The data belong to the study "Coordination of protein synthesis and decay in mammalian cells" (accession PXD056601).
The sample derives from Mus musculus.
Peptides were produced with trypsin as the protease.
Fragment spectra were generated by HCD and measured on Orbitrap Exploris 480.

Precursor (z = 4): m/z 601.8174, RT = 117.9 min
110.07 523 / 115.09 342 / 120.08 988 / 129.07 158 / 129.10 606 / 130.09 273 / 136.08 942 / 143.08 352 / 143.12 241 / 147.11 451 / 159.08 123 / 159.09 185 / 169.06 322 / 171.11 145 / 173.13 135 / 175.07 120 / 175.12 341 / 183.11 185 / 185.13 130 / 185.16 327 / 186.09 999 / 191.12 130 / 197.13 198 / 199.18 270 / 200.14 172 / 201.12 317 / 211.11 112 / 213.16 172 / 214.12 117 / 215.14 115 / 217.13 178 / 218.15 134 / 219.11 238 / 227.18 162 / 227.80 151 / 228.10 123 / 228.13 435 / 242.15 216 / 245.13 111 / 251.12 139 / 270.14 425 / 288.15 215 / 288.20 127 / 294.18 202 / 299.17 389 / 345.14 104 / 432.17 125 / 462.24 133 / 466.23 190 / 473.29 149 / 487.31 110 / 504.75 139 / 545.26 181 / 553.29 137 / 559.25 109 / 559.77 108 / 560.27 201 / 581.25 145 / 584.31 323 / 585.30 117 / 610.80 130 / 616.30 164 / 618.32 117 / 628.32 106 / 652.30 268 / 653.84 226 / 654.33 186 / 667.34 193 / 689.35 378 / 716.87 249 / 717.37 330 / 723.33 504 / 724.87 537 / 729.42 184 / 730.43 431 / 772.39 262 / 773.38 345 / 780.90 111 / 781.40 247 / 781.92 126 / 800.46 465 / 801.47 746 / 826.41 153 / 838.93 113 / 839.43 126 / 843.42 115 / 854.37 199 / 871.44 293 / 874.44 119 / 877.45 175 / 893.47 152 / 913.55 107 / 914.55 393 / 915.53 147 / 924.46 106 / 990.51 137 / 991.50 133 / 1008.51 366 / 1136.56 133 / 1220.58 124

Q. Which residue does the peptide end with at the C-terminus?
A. Lysine [K].

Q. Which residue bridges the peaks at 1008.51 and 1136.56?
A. The gap equals 128.05 and corresponds to glutamine (Q), which has a residue mass of 128.06.

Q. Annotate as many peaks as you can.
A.
  186.09 b2+
  129.10 y1-H2O+
  724.87 y14++
  110.07 H immonium
  147.11 y1+
  270.14 int LSS-H2O
  299.17 b3+
  689.35 y13++
  1008.51 y9+
  169.06 b2-NH3+
  201.12 y2-NH3+
  871.44 y8+
  130.09 y1-NH3+
  781.40 y15++
  653.84 y12++
  242.15 int AAV
  288.15 int LSS
  560.27 y10-NH3++
  200.14 y2-H2O+
  504.75 y9++
  990.51 y9-H2O+
  218.15 y2+
  1136.56 y10+
  839.43 y16++ isotope
  874.44 y17++
  214.12 int AAA
  618.32 y11++
  843.42 b9+
  838.93 y16++
  559.77 y10-H2O++
  628.32 y5+
  345.14 int SAAD

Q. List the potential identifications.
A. GQILSSAADIAAAVQHATAC(+57.02)HLAK
ID confidence: 99%

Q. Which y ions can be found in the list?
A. y1, y2, y5, y8, y9, y10, y11, y12, y13, y14, y15, y16 and y17.